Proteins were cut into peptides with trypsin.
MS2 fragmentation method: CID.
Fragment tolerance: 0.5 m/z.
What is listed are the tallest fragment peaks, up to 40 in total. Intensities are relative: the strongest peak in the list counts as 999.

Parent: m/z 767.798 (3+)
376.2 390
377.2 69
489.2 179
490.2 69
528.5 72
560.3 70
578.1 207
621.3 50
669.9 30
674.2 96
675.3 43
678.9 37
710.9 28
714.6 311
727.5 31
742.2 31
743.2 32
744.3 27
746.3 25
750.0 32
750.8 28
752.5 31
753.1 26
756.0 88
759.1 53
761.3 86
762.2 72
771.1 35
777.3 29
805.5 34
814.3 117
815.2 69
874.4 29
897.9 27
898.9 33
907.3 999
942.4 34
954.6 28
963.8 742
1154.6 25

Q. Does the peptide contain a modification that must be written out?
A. Yes, it is modified: a TMT 6/10/11-plex tag on the N-terminus and a TMT 6/10/11-plex tag on K19.

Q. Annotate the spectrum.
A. [(376.2, "y1"), (489.2, "y2"), (560.3, "y3"), (674.2, "y4"), (761.3, "y5"), (874.4, "y6"), (742.2, "b6"), (942.4, "b8"), (528.5, "b9(2+)"), (1154.6, "b10"), (578.1, "b10(2+)"), (621.3, "b11(2+)"), (678.9, "b12(2+)"), (714.6, "b13(2+)"), (814.3, "b15(2+)"), (907.3, "b17(2+)"), (963.8, "b18(2+)"), (669.9, "b12-18(2+)"), (805.5, "b15-18(2+)"), (897.9, "b17-18(2+)"), (954.6, "b18-18(2+)"), (377.2, "y1 M+1"), (490.2, "y2 M+1"), (675.3, "y4 M+1")]

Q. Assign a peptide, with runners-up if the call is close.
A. (+229.16)-AIGSLASLLVSDALSNALK(+229.16)
Confidence: confident, 99%
Competing matches: nothing close